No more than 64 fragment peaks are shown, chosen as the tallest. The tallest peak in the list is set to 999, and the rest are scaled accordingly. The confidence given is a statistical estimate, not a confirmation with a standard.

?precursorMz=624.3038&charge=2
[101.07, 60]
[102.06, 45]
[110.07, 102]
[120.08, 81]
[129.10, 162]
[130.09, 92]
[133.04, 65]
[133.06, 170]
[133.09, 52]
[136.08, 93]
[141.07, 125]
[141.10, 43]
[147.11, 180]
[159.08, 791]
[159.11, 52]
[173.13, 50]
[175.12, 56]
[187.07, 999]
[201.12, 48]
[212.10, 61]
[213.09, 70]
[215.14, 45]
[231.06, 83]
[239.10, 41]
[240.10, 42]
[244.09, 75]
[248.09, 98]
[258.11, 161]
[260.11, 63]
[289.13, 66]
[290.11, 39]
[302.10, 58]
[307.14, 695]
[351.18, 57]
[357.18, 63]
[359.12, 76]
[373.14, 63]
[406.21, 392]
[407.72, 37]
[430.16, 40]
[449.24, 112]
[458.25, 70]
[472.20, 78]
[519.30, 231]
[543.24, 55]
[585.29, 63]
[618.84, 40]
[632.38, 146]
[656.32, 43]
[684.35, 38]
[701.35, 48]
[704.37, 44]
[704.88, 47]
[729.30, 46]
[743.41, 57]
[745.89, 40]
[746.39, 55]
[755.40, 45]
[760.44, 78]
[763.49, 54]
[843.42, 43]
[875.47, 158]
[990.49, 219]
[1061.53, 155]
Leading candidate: DAADDQLLVC(cam)K
Probability correct: 99%
Next best: none
Elemental formula: C51H86N14O20S
Calculated mass: 1246.5864 Da
Error: +5.4 ppm
Intensity explained: 72%
Bonds covered: 9 of 10
Explained peaks: 147.11 [y1] | 307.14 [y2] | 406.21 [y3] | 519.30 [y4] | 632.38 [y5] | 760.44 [y6] | 875.47 [y7] | 990.49 [y8] | 1061.53 [y9] | 187.07 [b2] | 258.11 [b3] | 373.14 [b4] | 729.30 [b7] | 129.10 [y1-H2O] | 130.09 [y1-NH3] | 289.13 [y2-H2O] | 290.11 [y2-NH3] | 743.41 [y6-NH3] | 240.10 [b3-H2O] | 159.08 [a2] | 231.06 [internal DD] | 244.09 [internal DQ] | 260.11 [internal VC(cam)] | 302.10 [internal ADD] | 357.18 [internal DQL] | 359.12 [internal DDQ] | 430.16 [internal ADDQ] | 472.20 [internal DDQL] | 101.07 [imm Q] | 133.04 [imm C(cam)]

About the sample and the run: Proteolytic enzyme: trypsin. These are HCD spectra acquired on Q Exactive.